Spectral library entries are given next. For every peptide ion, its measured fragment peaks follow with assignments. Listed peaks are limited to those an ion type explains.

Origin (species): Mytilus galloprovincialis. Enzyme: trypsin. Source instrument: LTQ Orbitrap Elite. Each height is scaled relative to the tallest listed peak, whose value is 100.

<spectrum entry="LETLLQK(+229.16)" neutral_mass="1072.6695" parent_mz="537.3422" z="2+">
<peak_mz>101.07 102.05 199.18 203.10 213.09 215.14 225.12 227.18 230.17 231.10 242.15 243.13 310.21 316.19 326.17 328.22 344.18 359.25 376.28 429.27 439.25 457.27 486.32 487.31 504.33 600.39 617.42 730.50 831.55</peak_mz>
<I>2 6 8 3 16 80 3 5 42 9 3 86 1 1 47 2 30 1 68 2 2 2 6 30 100 4 76 18 11</I>
<label>"immonium Q" "immonium E" "int LL-CO" "int ET-CO" "int ET-H2O" "a(2)" "b(2)-H2O" "int LL" "cleaved tag" "int ET" "int LQ" "b(2)" "int TLL-H2O" "a(3)" "b(3)-H2O" "int TLL" "b(3)" "y(1)-NH3" "y(1)" "a(4)" "b(4)-H2O" "b(4)" "y(2)-H2O" "y(2)-NH3" "y(2)" "y(3)-NH3" "y(3)" "y(4)" "y(5)"</label>
</spectrum>
How sure: 98%

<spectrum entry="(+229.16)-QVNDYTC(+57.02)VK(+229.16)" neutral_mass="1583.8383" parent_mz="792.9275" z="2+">
<peak_mz>133.04 136.08 230.17 329.15 330.23 358.23 376.28 393.14 429.30 457.30 475.34 571.34 635.38 669.34 686.37 736.42 821.44 849.43 899.48 950.48 1014.51 1082.51 1110.51 1128.56 1209.57 1227.63 1584.84</peak_mz>
<I>2 5 100 5 36 63 28 2 11 14 13 9 15 4 52 15 6 14 11 11 5 5 7 10 2 4 9</I>
<label>"immonium C(cam)" "immonium Y" "cleaved tag" "int VND" "a(1)" "b(1)" "y(1)" "int NDY" "a(2)" "b(2)" "y(2)" "b(3)" "y(3)" "b(4)-NH3" "b(4)" "y(4)" "a(5)" "b(5)" "y(5)" "b(6)" "y(6)" "a(7)" "b(7)" "y(7)" "b(8)" "y(8)" "precursor"</label>
</spectrum>
How sure: 99%

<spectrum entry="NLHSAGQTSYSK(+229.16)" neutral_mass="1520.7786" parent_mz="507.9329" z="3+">
<peak_mz>101.07 110.07 136.08 200.14 230.17 296.13 347.18 353.16 365.19 376.28 452.22 463.31 505.25 523.26 580.28 626.37 695.40 713.40 791.38</peak_mz>
<I>6 38 50 9 52 4 6 7 22 32 9 100 6 6 12 37 5 13 6</I>
<label>"immonium Q" "immonium H" "immonium Y" "a(2)" "cleaved tag" "int HSA" "b(3)-H2O" "int HSAG" "b(3)" "y(1)" "b(4)" "y(2)" "b(5)-H2O" "b(5)" "b(6)" "y(3)" "y(4)-H2O" "y(4)" "b(8)-H2O"</label>
</spectrum>
How sure: 99%